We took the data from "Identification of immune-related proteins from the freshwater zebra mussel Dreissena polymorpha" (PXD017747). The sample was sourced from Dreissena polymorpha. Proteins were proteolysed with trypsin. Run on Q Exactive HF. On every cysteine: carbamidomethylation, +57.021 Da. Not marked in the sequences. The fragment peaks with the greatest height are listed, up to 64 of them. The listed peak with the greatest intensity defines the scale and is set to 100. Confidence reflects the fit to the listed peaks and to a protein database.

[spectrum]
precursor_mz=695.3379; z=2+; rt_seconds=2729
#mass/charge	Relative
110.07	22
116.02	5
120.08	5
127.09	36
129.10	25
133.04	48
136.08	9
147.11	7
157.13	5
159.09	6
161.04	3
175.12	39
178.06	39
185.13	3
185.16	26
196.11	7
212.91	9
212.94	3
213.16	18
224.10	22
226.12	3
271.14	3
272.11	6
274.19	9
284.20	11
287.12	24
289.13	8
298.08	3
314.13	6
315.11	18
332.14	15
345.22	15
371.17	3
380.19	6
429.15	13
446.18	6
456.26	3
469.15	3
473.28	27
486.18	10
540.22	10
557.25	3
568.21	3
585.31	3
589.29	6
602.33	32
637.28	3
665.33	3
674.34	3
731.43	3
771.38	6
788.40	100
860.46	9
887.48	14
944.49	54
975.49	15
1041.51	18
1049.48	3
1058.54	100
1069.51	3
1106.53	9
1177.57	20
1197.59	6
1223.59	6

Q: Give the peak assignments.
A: y1 = 175.12, y2 = 274.19, y3 = 345.22, y4 = 473.28, y5 = 602.33, y6 = 788.40, y7 = 887.48, y8 = 944.49, y9 = 1058.54, b2 = 332.14, b3 = 446.18, y4-17 = 456.26, y5-17 = 585.31, y6-17 = 771.38, y9-17 = 1041.51, b2-18 = 314.13, b2-17 = 315.11, b3-17 = 429.15, b4-17 = 486.18, a1 = 133.04, immonium W = 159.09

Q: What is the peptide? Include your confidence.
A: CK[+43.0058]NGVWEQAVR, 0.90

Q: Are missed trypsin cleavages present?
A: None.